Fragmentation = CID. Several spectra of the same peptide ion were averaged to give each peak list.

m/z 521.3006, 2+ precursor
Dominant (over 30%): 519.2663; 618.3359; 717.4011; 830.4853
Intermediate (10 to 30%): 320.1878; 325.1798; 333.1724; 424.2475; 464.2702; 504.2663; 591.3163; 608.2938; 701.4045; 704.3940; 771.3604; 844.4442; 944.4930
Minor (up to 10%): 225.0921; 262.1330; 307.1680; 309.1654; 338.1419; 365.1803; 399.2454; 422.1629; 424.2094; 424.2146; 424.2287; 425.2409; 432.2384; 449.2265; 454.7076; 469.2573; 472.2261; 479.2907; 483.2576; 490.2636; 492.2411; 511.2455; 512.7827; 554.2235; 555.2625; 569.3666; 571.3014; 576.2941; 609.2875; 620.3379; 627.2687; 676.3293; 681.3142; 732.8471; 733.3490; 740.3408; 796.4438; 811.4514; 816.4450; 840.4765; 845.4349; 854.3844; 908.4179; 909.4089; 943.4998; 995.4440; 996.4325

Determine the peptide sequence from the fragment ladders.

Given a precursor m/z of 521.3006 and a charge of 2+, the neutral mass equals 1040.587 Da.

Take water plus a proton (19.018) as the start and read the y series from the C-terminus:
y2 262.1330: +243.1152 = maybe D + K, or G + W, or R + S; order not shown
y3 333.1724: +71.0394 = A
y4 432.2384: +99.0660 = V
y5 519.2663: +87.0279 = S
y6 618.3359: +99.0696 = V
y7 717.4011: +99.0652 = V
y8 830.4853: +113.0842 = L/I
Intact peptide (MH+) less the final y ion: 211.11 = maybe N + P; order not shown

Reading from the N-terminal end, the b series starts at a proton (1.007):
b 325.1798: +324.1725 = an open gap
b 424.2475: +99.0677 = V

What the steps support is [gap 211.11]LVVSVA[gap 243.1152]; they leave the rest open. Each L may be isoleucine.

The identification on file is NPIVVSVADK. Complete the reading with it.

211.11: NP, 211.096 by calculation
243.1152: DK, 243.122 by calculation
Peptide mass: 1040.587 Da (calculated).

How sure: very strong
Interpreted peaks: 262.1330 (y2); 307.1680 (b3-H2O); 325.1798 (b3); 333.1724 (y3); 424.2475 (b4); 432.2384 (y4); 464.2702 (y9²⁺); 512.7827 (parent-NH3²⁺); 519.2663 (y5); 618.3359 (y6); 717.4011 (y7); 830.4853 (y8)